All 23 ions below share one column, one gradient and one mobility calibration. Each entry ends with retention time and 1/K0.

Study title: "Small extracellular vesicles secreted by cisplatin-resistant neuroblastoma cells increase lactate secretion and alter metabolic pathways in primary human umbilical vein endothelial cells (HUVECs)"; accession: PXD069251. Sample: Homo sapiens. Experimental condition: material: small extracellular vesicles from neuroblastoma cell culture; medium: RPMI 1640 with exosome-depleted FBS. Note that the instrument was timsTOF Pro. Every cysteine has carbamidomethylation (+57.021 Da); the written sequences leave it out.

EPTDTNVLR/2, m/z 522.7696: 16.2 min, 1/K0 0.859
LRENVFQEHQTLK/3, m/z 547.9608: 16.6 min, 1/K0 0.830
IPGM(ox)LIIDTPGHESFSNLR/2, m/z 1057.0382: 36.9 min, 1/K0 1.215
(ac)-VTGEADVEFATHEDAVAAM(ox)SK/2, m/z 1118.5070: 30.6 min, 1/K0 1.294
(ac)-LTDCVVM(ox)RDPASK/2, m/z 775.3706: 19.5 min, 1/K0 1.041
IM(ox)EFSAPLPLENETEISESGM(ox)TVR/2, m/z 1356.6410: 43.1 min, 1/K0 1.304
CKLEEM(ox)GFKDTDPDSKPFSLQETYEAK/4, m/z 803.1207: 27.6 min, 1/K0 0.967
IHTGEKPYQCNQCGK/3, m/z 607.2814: 8.0 min, 1/K0 0.820
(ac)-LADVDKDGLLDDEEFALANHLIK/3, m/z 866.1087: 50.1 min, 1/K0 1.109
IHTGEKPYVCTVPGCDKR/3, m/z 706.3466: 12.5 min, 1/K0 0.972
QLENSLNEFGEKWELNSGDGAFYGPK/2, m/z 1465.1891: 43.1 min, 1/K0 1.353
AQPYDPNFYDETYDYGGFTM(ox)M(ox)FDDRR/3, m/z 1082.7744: 42.6 min, 1/K0 1.029
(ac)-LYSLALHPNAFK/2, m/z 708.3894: 40.3 min, 1/K0 1.038
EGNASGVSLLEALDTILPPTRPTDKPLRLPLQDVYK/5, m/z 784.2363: 56.2 min, 1/K0 0.985
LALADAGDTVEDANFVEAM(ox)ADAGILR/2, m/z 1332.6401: 49.0 min, 1/K0 1.348
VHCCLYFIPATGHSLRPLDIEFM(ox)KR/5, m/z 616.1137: 37.4 min, 1/K0 0.896
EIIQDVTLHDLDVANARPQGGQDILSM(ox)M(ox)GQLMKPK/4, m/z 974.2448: 40.4 min, 1/K0 1.135
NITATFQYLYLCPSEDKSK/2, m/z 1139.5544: 41.0 min, 1/K0 1.296
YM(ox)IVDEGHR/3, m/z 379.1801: 12.5 min, 1/K0 0.731
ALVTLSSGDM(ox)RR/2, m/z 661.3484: 16.2 min, 1/K0 0.977
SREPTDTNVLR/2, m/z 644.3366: 12.9 min, 1/K0 0.938
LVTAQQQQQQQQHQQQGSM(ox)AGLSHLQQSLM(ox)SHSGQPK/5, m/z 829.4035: 20.3 min, 1/K0 1.030
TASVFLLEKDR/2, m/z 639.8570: 26.2 min, 1/K0 0.988